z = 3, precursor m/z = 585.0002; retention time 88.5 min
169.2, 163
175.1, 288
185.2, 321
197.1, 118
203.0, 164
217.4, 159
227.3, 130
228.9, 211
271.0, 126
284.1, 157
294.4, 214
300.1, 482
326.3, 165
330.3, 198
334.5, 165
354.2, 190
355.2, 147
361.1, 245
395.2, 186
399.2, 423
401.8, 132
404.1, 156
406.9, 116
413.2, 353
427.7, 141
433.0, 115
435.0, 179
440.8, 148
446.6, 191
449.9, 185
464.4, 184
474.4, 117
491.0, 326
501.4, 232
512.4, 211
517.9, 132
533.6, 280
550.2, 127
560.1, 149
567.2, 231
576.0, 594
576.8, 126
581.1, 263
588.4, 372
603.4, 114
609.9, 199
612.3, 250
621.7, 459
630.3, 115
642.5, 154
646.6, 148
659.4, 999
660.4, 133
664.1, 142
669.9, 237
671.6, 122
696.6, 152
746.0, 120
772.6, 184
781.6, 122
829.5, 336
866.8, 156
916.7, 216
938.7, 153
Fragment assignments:
659.4: y6
300.1: b3
621.7: y12 2+
588.4: y5
413.2: b4
829.5: y8
491.0: b10 2+
175.1: y1
361.1: y3
512.4: b5
395.2: b4-H2O
772.6: y7
660.4: y6 M+1
474.4: y4
Plausible peptides:
#1 LDALVPVESGLANLSVR (0.99)
PTMs: none; Precursor mass error: +0.4 ppm; Share of listed intensity explained: 34%; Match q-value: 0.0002; From protein: LLM class flavin-dependent oxidoreductase (KEC54_17265, A0AAX3W9R9); Protein positions: 295-311

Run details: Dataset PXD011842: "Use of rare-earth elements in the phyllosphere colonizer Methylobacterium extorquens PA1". The sample material stems from Methylorubrum extorquens PA1. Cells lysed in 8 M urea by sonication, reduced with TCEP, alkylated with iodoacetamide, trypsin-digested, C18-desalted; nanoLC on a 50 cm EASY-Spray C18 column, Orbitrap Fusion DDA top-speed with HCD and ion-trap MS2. Proteins were digested with trypsin. The instrument in this experiment was Orbitrap Fusion; ions were fragmented by HCD. Expect fragment mass errors of up to 0.5 m/z.